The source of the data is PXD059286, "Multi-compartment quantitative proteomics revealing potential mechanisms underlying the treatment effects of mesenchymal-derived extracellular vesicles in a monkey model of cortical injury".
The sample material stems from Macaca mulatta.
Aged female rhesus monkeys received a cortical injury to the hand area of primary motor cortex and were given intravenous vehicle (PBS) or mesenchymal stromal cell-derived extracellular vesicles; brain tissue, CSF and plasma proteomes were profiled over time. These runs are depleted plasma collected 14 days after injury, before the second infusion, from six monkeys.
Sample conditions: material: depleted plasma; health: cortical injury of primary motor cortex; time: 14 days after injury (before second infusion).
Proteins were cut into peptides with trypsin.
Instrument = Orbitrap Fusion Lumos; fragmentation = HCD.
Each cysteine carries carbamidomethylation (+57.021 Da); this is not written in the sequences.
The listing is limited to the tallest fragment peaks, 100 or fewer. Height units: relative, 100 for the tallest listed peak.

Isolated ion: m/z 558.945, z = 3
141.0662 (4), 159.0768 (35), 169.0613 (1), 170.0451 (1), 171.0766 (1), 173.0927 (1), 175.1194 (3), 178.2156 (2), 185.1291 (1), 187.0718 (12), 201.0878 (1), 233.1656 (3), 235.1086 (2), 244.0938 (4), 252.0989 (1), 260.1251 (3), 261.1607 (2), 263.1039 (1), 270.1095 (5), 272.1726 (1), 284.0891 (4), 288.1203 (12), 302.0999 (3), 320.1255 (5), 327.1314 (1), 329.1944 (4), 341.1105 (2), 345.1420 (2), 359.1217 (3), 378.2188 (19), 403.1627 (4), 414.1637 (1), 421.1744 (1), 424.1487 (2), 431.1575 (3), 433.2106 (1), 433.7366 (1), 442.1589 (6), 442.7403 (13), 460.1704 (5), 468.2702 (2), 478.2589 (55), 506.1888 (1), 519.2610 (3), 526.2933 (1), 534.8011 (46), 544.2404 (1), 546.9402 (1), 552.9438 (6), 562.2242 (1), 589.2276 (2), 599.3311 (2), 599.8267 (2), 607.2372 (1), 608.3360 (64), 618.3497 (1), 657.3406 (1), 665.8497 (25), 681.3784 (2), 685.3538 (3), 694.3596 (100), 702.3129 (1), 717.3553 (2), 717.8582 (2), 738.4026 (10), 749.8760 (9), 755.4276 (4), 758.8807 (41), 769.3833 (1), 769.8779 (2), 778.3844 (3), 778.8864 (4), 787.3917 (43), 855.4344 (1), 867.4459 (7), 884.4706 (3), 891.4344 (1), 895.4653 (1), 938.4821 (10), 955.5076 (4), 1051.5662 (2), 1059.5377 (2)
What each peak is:
| m/z | ion |
|---|---|
| 175.1194 | y1 |
| 272.1726 | y2 |
| 329.1944 | y3 |
| 755.4276 | y8 |
| 378.2188 | y8++ |
| 884.4706 | y9 |
| 442.7403 | y9++ |
| 955.5076 | y10 |
| 478.2589 | y10++ |
| 534.8011 | y11++ |
| 608.3360 | y12++ |
| 665.8497 | y13++ |
| 694.3596 | y14++ |
| 758.8807 | y15++ |
| 787.3917 | y16++ |
| 159.0768 | b2 |
| 288.1203 | b3 |
| 345.1420 | b4 |
| 460.1704 | b5 |
| 607.2372 | b6 |
| 468.2702 | y4-NH3 |
| 681.3784 | y7-NH3 |
| 738.4026 | y8-NH3 |
| 867.4459 | y9-NH3 |
| 433.7366 | y9-H2O++ |
| 938.4821 | y10-NH3 |
| 1051.5662 | y11-NH3 |
| 526.2933 | y11-NH3++ |
| 599.3311 | y12-H2O++ |
| 599.8267 | y12-NH3++ |
| 657.3406 | y13-NH3++ |
| 685.3538 | y14-H2O++ |
| 749.8760 | y15-H2O++ |
| 778.3844 | y16-H2O++ |
| 778.8864 | y16-NH3++ |
| 141.0662 | b2-H2O |
| 270.1095 | b3-H2O |
| 327.1314 | b4-H2O |
| 442.1589 | b5-H2O |
| 589.2276 | b6-H2O |
| 702.3129 | b7-H2O |
| 260.1251 | a3 |
| 552.9438 | precursor-H2O+++ |
| 169.0613 | internal GE-H2O |
| 173.0927 | internal AE-CO |
| 185.1291 | internal LA |
| 187.0718 | internal GE |
| 201.0878 | internal AE |
| 233.1656 | internal FL-CO |
| 235.1086 | internal DF-CO |
| 244.0938 | internal GEG |
| 261.1607 | internal FL |
| 263.1039 | internal DF |
| 284.0891 | internal EGD-H2O |
| 302.0999 | internal EGD |
| 320.1255 | internal GDF |
| 359.1217 | internal GEGD |
| 433.2106 | internal GDFL |
Matches:
  TGEGDFLAEGGGVRGPR: secure
Matched intensity: 94%; Bonds covered: 12 of 16; Protein: Fibrinogen alpha chain (FGA, F6UZ60); Location: 49-65; Observed mass: 1673.813 Da; Residues whose order the peaks leave open: G10-R14